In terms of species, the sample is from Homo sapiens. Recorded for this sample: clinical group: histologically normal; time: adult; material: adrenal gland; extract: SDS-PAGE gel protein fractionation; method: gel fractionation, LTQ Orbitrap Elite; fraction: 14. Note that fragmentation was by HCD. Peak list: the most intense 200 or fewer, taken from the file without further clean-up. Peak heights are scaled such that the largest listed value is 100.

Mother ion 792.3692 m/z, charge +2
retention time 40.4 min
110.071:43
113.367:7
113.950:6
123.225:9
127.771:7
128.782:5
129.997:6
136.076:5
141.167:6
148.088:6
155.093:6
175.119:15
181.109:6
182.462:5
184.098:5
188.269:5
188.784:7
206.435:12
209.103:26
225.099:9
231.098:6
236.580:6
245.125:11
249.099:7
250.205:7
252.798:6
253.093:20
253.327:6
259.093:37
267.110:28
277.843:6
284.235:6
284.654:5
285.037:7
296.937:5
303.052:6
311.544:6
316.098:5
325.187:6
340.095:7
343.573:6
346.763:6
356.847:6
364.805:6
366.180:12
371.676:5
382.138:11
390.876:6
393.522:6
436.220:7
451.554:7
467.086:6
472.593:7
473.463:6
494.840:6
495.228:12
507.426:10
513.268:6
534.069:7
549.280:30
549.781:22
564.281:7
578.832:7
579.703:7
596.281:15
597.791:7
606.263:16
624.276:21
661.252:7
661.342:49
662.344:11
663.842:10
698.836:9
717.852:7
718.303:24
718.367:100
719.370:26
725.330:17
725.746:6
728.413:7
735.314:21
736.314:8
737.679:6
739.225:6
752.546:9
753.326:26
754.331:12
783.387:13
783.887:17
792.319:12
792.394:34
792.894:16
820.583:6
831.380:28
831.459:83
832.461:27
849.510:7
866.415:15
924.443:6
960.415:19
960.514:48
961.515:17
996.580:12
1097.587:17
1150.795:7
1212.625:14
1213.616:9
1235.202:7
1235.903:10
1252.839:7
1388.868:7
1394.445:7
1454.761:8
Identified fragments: y1 +R = 175.12 | y4 +SSS = 436.22 | y6 +GA = 564.28 | y7 +P = 661.34 | y8 +G = 718.37 | y11++ +HEL = 549.28 | b2 +EE = 259.09 | b5 +LDH = 624.28 | b6 +E = 753.33 | b7 +L = 866.42 | y2-NH3 = 245.13 | y12-H2O++ = 597.79 | b5-H2O = 606.26 | b6-H2O = 735.31 | a2 = 231.10 | precursor-H2O++ = 783.39 | Imm-H = 110.07 | y11++ 13C = 549.78 | y7 13C = 662.34 | y8 13C = 719.37 | b6-H2O 13C = 736.31 | b6 13C = 754.33 | precursor-H2O++ 13C = 783.89
Candidate: EELDHELGPGASSSR (confidence 90%)
PTMs: none | Monoisotopic mass: 1582.7223 Da | Error: +1.0 ppm | Bond coverage: 9 of 14 | Protein: Steroid 21-hydroxylase (CYP21A2, P08686) | Organism: Homo sapiens | Order not shown by the fragments: L3-D4, G10-A11